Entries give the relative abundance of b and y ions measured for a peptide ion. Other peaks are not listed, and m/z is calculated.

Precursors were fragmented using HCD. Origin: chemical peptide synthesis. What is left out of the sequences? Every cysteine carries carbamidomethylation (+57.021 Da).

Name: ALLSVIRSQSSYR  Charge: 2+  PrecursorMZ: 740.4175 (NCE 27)
```text
175.119 ... 100 "y1"
298.213 ... 27 "b3"
385.245 ... 29 "b4"
425.214 ... 16 "y3"
442.223 ... 18 "y7(2+)"
484.313 ... 20 "b5"
512.246 ... 13 "y4"
548.299 ... 11 "y9(2+)"
591.815 ... 22 "y10(2+)"
640.305 ... 16 "y5"
648.357 ... 20 "y11(2+)"
727.337 ... 66 "y6"
753.498 ... 36 "b7"
968.589 ... 15 "b9"
1055.621 ... 12 "b10"
1142.653 ... 22 "b11"
1305.716 ... 89 "b12"
```

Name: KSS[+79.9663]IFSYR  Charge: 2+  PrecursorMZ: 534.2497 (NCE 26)
```text
175.119 ... 20 "y1"
216.134 ... 48 "b2"
338.182 ... 12 "y2"
383.133 ... 7 "b3"
425.214 ... 36 "y3"
572.283 ... 91 "y4"
643.285 ... 5 "b5"
685.367 ... 100 "y5"
730.317 ... 3 "b6"
852.365 ... 34 "y6"
939.397 ... 37 "y7"
```

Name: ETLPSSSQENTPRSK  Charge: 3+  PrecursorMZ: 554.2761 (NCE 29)
```text
147.113 ... 1 "y1"
231.098 ... 5 "b2"
487.299 ... 5 "y4"
523.765 ... 3 "y9(2+)"
567.281 ... 7 "y10(2+)"
588.346 ... 2 "y5"
610.797 ... 15 "y11(2+)"
659.323 ... 100 "y12(2+)"
702.389 ... 2 "y6"
715.865 ... 9 "y13(2+)"
831.432 ... 2 "y7"
1133.555 ... 1 "y10"
```